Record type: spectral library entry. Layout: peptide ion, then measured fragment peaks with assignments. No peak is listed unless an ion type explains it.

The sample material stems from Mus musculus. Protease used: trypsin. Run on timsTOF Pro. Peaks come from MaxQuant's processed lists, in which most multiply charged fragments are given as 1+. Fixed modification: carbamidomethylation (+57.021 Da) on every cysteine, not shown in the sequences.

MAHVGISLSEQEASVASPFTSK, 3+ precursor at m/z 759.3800
340.14/55 "b3"
568.29/72 "b11-H2O^2"
579.32/135 "y5"
609.31/127 "b6"
633.29/96 "b12-NH3^2"
666.35/483 "y6"
720.85/83 "b14^2"
737.38/999 "y7"
791.43/136 "b8-H2O"
836.45/167 "y8"
896.47/165 "b9"
923.49/654 "y9"
994.52/340 "y10"
1025.52/100 "b10"
1028.53/46 "y20-H2O^2"
1123.57/161 "y11"
1153.56/67 "b11"
Probability correct: 99%

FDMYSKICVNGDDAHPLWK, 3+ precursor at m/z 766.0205
333.19/155 "y2"
492.28/245 "YSKI internal"
543.33/999 "y4"
568.26/120 "y10-NH3^2"
576.77/430 "y10^2"
629.78/125 "b10^2"
706.32/268 "y12^2"
716.99/256 "y18^3"
760.35/217 "p-NH3^3"
866.45/329 "y7"
981.50/190 "y8"
1038.51/223 "y9"
1045.45/324 "b8"
1074.99/349 "y18^2"
1739.84/519 "y15"
2033.95/385 "y17"
Probability correct: 99%

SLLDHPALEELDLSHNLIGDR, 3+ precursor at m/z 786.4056
314.21/12 "b3"
456.24/13 "y8^2"
566.29/38 "b5"
573.33/14 "y5"
609.82/15 "b11^2"
667.32/12 "b12^2"
670.34/14 "y6-NH3"
687.38/59 "y6"
691.35/12 "y12^2"
824.43/15 "y7"
911.47/15 "y8"
1791.92/96 "y16"
2157.08/103 "y19"
2357.20/999 "p"
Probability correct: 99%